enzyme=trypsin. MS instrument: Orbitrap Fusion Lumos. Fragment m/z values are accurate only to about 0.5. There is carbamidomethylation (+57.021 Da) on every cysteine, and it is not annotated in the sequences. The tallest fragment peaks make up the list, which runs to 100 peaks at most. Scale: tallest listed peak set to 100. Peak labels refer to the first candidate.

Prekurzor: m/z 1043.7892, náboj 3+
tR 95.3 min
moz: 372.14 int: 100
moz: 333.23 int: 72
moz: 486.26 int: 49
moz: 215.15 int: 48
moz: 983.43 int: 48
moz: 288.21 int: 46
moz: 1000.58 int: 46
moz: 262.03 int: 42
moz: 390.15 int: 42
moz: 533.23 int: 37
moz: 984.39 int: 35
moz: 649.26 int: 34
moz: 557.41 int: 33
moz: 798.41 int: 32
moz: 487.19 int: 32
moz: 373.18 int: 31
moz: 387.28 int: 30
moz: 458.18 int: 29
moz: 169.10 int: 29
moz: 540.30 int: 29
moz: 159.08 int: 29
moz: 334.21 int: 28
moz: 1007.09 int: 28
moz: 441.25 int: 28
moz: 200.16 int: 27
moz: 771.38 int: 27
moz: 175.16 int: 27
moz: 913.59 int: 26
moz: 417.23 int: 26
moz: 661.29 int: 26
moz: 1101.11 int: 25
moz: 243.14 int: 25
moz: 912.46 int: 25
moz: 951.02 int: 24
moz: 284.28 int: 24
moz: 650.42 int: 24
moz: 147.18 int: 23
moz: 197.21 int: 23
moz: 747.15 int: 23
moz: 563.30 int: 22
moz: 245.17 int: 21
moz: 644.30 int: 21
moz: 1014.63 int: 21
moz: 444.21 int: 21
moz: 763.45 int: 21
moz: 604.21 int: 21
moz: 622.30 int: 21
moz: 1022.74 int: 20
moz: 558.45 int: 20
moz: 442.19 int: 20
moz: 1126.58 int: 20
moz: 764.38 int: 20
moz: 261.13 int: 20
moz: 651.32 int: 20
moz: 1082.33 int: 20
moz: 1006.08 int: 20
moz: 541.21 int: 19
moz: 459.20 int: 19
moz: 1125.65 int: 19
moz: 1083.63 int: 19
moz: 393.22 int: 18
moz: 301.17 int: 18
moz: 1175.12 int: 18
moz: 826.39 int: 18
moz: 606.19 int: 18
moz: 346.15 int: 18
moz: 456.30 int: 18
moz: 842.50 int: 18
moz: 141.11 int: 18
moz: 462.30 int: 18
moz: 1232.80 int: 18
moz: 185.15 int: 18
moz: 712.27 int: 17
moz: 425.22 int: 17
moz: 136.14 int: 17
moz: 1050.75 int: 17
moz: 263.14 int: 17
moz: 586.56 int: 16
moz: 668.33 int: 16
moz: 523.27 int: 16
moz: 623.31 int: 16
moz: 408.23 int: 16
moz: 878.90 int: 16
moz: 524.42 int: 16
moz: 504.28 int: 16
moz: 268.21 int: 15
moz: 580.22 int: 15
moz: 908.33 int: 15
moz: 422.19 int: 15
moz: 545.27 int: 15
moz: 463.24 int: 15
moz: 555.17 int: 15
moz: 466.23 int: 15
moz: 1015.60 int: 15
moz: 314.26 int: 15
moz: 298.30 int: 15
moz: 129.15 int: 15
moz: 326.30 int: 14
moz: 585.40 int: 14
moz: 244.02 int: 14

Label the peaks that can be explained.
immonium Y: 136.14
y1: 147.18
immonium W: 159.08
a2: 215.15
b2: 243.14
y2: 333.23
b3-H2O: 372.14
b3-H2O isotope: 373.18
b3: 390.15
y3-H2O: 444.21
y3: 462.30
b4-H2O: 486.26
b4: 504.28
y4: 533.23
y5-NH3: 644.30
b5-H2O: 649.26
y5: 661.29
y13++: 763.45
y6: 798.41
y7: 912.46
y16++: 951.02
y8: 983.43
y8 isotope: 984.39
y18++: 1050.75
y19++: 1101.11

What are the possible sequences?
ELM(+15.99)NYDFTAQMEDSLDQVANHQAEWK [99%]

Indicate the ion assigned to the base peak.
The peak at m/z 372.14 is assigned to b3-H2O, which represents the first 3 residues (ELM), charge 1+ after loss of water.